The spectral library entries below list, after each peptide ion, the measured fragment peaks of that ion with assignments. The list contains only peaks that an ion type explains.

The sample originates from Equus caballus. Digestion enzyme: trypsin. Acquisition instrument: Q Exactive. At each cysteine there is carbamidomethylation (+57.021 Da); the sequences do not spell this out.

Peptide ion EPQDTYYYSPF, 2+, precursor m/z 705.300
m/z: 136.076 rel_int: 0.342 assignment: imm. Y
m/z: 157.097 rel_int: 0.122 assignment: internal SP-CO
m/z: 166.086 rel_int: 0.050 assignment: y1+
m/z: 185.092 rel_int: 0.101 assignment: internal SP
m/z: 209.092 rel_int: 0.061 assignment: b2-H2O+
m/z: 217.082 rel_int: 0.016 assignment: internal DT
m/z: 226.119 rel_int: 0.090 assignment: internal PQ
m/z: 227.103 rel_int: 0.025 assignment: b2+
m/z: 237.124 rel_int: 0.024 assignment: internal TY-CO
m/z: 244.093 rel_int: 0.054 assignment: internal QD
m/z: 263.139 rel_int: 1.000 assignment: y2+
m/z: 265.119 rel_int: 0.038 assignment: internal TY
m/z: 327.131 rel_int: 0.134 assignment: internal QDT-H2O
m/z: 337.151 rel_int: 0.138 assignment: b3-H2O+
m/z: 341.146 rel_int: 0.181 assignment: internal PQD
m/z: 345.141 rel_int: 0.027 assignment: internal QDT
m/z: 350.172 rel_int: 0.062 assignment: y3+
m/z: 362.135 rel_int: 0.040 assignment: internal DTY-H2O
m/z: 380.146 rel_int: 0.021 assignment: internal DTY
m/z: 442.194 rel_int: 0.048 assignment: internal PQDT
m/z: 452.179 rel_int: 0.042 assignment: b4-H2O+
m/z: 490.196 rel_int: 0.017 assignment: internal YYY
m/z: 553.226 rel_int: 0.105 assignment: b5-H2O+
m/z: 605.257 rel_int: 0.020 assignment: internal PQDTY
m/z: 716.285 rel_int: 0.024 assignment: b6-H2O+
m/z: 734.296 rel_int: 0.017 assignment: b6+
m/z: 897.362 rel_int: 0.016 assignment: b7+
Probability: 99%

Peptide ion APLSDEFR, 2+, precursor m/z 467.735
m/z: 141.102 rel_int: 0.665 assignment: a2+
m/z: 157.109 rel_int: 0.030 assignment: y1-H2O+
m/z: 158.093 rel_int: 0.144 assignment: y1-NH3+
m/z: 169.097 rel_int: 0.482 assignment: b2+
m/z: 173.129 rel_int: 0.026 assignment: internal LS-CO
m/z: 175.119 rel_int: 0.343 assignment: y1+
m/z: 183.149 rel_int: 0.799 assignment: internal PL-CO
m/z: 201.124 rel_int: 0.052 assignment: internal LS
m/z: 203.067 rel_int: 0.059 assignment: internal SD
m/z: 211.144 rel_int: 0.203 assignment: internal PL
m/z: 245.077 rel_int: 0.040 assignment: internal DE
m/z: 264.171 rel_int: 0.027 assignment: b3-H2O+
m/z: 280.166 rel_int: 0.043 assignment: internal PLS-H2O
m/z: 282.182 rel_int: 0.032 assignment: b3+
m/z: 298.176 rel_int: 0.069 assignment: internal PLS
m/z: 305.161 rel_int: 0.118 assignment: y2-NH3+
m/z: 322.187 rel_int: 0.527 assignment: y2+
m/z: 332.108 rel_int: 0.083 assignment: internal SDE
m/z: 351.203 rel_int: 0.021 assignment: b4-H2O+
m/z: 413.204 rel_int: 0.023 assignment: internal PLSD
m/z: 433.220 rel_int: 0.042 assignment: y3-H2O+
m/z: 451.230 rel_int: 0.421 assignment: y3+
m/z: 549.230 rel_int: 0.021 assignment: y4-NH3+
m/z: 566.258 rel_int: 0.123 assignment: y4+
m/z: 636.262 rel_int: 0.043 assignment: y5-NH3+
m/z: 653.289 rel_int: 1.000 assignment: y5+
m/z: 748.363 rel_int: 0.071 assignment: y6-H2O+
m/z: 766.374 rel_int: 0.754 assignment: y6+
m/z: 863.427 rel_int: 0.095 assignment: y7+
Probability: 99%

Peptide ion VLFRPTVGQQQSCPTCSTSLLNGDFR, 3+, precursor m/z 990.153
m/z: 133.043 rel_int: 0.122 assignment: imm. C(cam)
m/z: 171.113 rel_int: 0.090 assignment: internal PT-CO
m/z: 175.119 rel_int: 0.435 assignment: y1+
m/z: 185.165 rel_int: 0.193 assignment: a2+
m/z: 199.108 rel_int: 0.102 assignment: internal PT
m/z: 201.124 rel_int: 0.130 assignment: internal TV
m/z: 213.160 rel_int: 0.221 assignment: b2+
m/z: 248.070 rel_int: 0.070 assignment: internal SC
m/z: 257.125 rel_int: 0.077 assignment: internal QQ
m/z: 322.187 rel_int: 1.000 assignment: y2+
m/z: 341.128 rel_int: 0.081 assignment: internal CPT-H2O
m/z: 359.139 rel_int: 0.088 assignment: internal CPT
m/z: 494.236 rel_int: 0.117 assignment: y4+
m/z: 516.329 rel_int: 0.217 assignment: b4+
m/z: 590.272 rel_int: 0.456 assignment: y5-H2O+
m/z: 608.278 rel_int: 0.256 assignment: y5+
m/z: 703.356 rel_int: 0.124 assignment: y6-H2O+
m/z: 714.431 rel_int: 0.090 assignment: b6+
m/z: 721.363 rel_int: 0.258 assignment: y6+
m/z: 785.503 rel_int: 0.096 assignment: a7+
m/z: 813.500 rel_int: 0.215 assignment: b7+
m/z: 834.444 rel_int: 0.120 assignment: y7+
m/z: 870.522 rel_int: 0.105 assignment: b8+
m/z: 921.478 rel_int: 0.259 assignment: y8+
m/z: 970.583 rel_int: 0.079 assignment: a9+
m/z: 998.578 rel_int: 0.296 assignment: b9+
m/z: 1022.524 rel_int: 0.168 assignment: y9+
m/z: 1098.642 rel_int: 0.090 assignment: a10+
m/z: 1109.557 rel_int: 0.287 assignment: y10+
m/z: 1126.639 rel_int: 0.199 assignment: b10+
m/z: 1226.700 rel_int: 0.088 assignment: a11+
m/z: 1254.698 rel_int: 0.097 assignment: b11+
m/z: 1269.585 rel_int: 0.184 assignment: y11+
m/z: 1313.728 rel_int: 0.105 assignment: a12+
m/z: 1341.733 rel_int: 0.068 assignment: b12+
m/z: 1370.637 rel_int: 0.063 assignment: y12+
m/z: 1450.677 rel_int: 0.064 assignment: y13-NH3+
m/z: 1467.687 rel_int: 0.518 assignment: y13+
m/z: 1473.764 rel_int: 0.169 assignment: a13+
m/z: 1501.763 rel_int: 0.128 assignment: b13+
Probability: 99%